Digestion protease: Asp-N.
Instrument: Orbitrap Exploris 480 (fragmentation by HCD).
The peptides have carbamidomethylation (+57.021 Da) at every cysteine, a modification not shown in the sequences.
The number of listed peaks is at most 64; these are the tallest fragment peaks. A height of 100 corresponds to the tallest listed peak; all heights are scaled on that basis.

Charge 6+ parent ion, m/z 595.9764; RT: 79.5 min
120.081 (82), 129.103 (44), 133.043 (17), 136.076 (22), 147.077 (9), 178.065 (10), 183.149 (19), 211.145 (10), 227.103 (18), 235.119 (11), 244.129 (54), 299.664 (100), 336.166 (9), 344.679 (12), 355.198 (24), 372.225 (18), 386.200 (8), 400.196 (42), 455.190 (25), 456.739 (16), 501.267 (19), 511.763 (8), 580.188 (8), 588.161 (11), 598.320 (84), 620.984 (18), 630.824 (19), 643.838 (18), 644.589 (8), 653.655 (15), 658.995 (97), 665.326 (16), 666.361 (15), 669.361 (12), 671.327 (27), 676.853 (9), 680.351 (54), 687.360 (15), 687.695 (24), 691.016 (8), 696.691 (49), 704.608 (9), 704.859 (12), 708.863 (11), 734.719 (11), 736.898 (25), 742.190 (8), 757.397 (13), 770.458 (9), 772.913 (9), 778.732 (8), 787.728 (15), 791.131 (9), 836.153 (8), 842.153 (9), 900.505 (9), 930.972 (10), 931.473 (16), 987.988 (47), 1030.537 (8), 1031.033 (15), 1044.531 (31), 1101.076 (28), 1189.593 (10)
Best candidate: DRVYHQLMGHRPQLENLLCKVNEAAPEKPQ
Assignment confidence: very high, 99%
Modifications: only the fixed ones
Molecular formula: C154H248N48O46S2
Monoisotopic mass: 3569.7984 Da
Share of listed intensity explained: 55%
Backbone bonds with an ion: 14 of 29
Measured neutral mass: 3569.815 Da
Stretches of unproven order: D1-H5, M8-E15, K20-A24
Fragment annotation: 133.043 immonium C(cam), 136.076 immonium Y, 147.077 y1, 227.103 y2-NH3, 244.129 y2, 299.664 y5 2+, 336.166 b5 2+, 355.198 y3-NH3, 372.225 y3, 400.196 b6 2+, 456.739 b7 2+, 501.267 y4, 598.320 y5, 620.984 b15 3+, 658.995 b16 3+, 669.361 y6, 671.327 b5, 696.691 b17 3+, 787.728 b19 3+, 930.972 b15 2+, 931.473 b15 2+ isotope, 987.988 b16 2+, 1044.531 b17 2+, 1101.076 b18 2+